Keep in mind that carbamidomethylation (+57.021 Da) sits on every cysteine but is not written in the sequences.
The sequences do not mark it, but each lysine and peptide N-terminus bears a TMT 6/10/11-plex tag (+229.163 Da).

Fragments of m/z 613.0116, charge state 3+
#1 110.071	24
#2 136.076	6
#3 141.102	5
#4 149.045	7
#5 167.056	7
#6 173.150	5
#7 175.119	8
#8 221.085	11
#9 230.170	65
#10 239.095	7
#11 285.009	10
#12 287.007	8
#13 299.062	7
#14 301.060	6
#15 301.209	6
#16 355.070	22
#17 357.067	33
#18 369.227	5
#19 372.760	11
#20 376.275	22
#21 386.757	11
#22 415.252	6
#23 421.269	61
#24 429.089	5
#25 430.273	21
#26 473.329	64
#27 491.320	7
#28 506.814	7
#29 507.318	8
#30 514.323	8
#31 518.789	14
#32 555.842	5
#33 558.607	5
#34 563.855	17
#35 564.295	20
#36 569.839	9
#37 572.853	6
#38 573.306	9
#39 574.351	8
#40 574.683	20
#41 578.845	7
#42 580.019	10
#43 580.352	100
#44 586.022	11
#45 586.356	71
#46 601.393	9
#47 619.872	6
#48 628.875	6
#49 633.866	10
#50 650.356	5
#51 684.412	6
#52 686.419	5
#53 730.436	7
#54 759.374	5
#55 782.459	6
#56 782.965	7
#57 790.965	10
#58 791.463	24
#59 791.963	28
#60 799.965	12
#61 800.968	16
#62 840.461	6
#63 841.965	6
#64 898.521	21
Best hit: ANKS(ph)PAEQPK
Probability: 99%
Modified residues: phosphorylation on S4; Formula: C69[13C]12H137N17[15N]3O25P; Precursor error: +0.8 ppm; Share of listed intensity explained: 41%; Bond coverage: 9 of 9; Measured neutral mass: 1836.013 Da
Marked peaks: y1 = 376.275, y2 = 473.329, y3 = 601.393, y4 = 730.436, y6 = 898.521, b1 = 301.209, b2 = 415.252, b3++ = 386.757, b5++ = 518.789, b4-H3PO4++ = 421.269, b7-H3PO4++ = 569.839, b8-H3PO4++ = 633.866, p-H3PO4+++ = 580.352, tag ion = 230.170

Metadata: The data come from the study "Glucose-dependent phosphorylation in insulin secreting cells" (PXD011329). Sample species: Rattus norvegicus. Recorded for this sample: strain: INS-1E; material: cell lysate; medium: Krebs-Ringer bicarbonate HEPES buffer; extract: TiO2 phosphopeptide-enriched; multiplexed conditions: high glucose 16.7 mM and low glucose 2.5 mM at 5, 30 and 60 min. The proteins underwent trypsin digestion. Data were collected on LTQ Orbitrap Elite.